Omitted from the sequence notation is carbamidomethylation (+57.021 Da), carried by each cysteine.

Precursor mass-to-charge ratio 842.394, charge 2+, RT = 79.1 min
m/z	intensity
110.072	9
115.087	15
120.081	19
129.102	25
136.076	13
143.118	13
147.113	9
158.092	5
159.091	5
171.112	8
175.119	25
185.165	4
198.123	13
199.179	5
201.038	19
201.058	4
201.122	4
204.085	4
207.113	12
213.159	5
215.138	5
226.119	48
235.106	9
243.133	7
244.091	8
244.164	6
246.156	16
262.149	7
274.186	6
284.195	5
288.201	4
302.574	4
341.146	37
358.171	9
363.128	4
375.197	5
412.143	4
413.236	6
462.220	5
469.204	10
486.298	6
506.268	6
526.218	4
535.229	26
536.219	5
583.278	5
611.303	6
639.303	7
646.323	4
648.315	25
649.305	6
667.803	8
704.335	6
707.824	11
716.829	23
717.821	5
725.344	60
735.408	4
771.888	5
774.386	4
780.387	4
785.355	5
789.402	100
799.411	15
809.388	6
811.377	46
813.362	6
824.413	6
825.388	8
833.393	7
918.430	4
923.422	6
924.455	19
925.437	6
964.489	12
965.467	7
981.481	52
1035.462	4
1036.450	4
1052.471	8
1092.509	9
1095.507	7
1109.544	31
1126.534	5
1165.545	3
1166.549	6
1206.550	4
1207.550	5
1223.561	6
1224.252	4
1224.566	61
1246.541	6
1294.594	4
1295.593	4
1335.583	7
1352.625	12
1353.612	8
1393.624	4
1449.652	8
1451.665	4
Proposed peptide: FSPQDQGLYICEAR
Probability correct: 0.99
Formula: C73H110N20O24S | Matched intensity: 55% | Cleavages seen: 12 of 13 | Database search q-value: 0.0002 | Species: Tenebrio molitor | Precursor neutral mass: 1682.773 Da | Order not fixed by the main ion series: F1-S2
Ion assignments:
1224.566,y10
725.344,y12 2+
981.481,y8
226.119,internal PQ
811.377,y6
341.146,internal PQD
1109.544,y9
535.229,y4
175.119,y1
648.315,y5
716.829,y12-NH3 2+
924.455,y7
120.081,imm F
246.156,y2
136.076,imm Y
198.123,internal PQ-CO
143.118,internal GL-CO
1352.625,y11
207.113,a2
469.204,internal PQDQ
358.171,y3-NH3
1092.509,y9-NH3
235.106,b2
171.112,internal GL
244.091,internal QD
667.803,y11-H2O 2+
833.393,parent-H2O 2+
1207.550,y10-NH3
375.197,y3
158.092,y1-NH3
1206.550,y10-H2O

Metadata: Organism of origin: Tenebrio molitor. The sample: material: ovary; time: 1 days post-eclosion. The protein sample was treated with trypsin for digestion. Spectra were acquired by HCD fragmentation; the instrument was Q Exactive HF.